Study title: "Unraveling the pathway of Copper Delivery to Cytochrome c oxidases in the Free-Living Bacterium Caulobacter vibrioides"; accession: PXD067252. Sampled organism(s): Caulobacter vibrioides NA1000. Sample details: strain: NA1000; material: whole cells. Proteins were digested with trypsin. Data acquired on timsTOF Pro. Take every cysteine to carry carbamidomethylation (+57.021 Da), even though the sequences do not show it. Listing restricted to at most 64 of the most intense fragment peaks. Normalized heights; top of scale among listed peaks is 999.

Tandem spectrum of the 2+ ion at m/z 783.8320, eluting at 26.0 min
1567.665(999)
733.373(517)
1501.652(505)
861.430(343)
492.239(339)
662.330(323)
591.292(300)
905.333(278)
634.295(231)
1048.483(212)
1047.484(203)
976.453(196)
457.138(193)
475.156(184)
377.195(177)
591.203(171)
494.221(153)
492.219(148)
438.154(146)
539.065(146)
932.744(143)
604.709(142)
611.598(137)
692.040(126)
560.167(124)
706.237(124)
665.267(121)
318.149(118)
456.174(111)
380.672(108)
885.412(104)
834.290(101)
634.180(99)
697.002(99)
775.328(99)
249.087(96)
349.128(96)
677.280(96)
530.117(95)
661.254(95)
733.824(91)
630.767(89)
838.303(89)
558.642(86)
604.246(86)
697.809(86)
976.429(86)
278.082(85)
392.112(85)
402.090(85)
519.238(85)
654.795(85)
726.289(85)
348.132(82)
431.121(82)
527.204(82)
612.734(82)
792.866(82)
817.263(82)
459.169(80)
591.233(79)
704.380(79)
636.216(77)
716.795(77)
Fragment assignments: 733.373 y7 | 861.430 y8 | 662.330 y6 | 591.292 y5 | 905.333 b9 | 1048.483 y10 13C | 1047.484 y10 | 976.453 y9 | 377.195 y3 | 591.203 b6 | 492.219 y4 | 706.237 b7 | 456.174 b5-CH4SO | 834.290 b8 | 775.328 parent-NH3++ | 697.809 y13++ | 392.112 internal-DEM(+15.99) | 431.121 b4-H2O | 817.263 b8-NH3
Matches:
1) GDEM(+15.99)AADQAAVDAMR - 99%
Elemental formula: C60H99N19O26S2; Bond coverage: 9 of 14; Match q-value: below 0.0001; Neutral mass: 1565.649 Da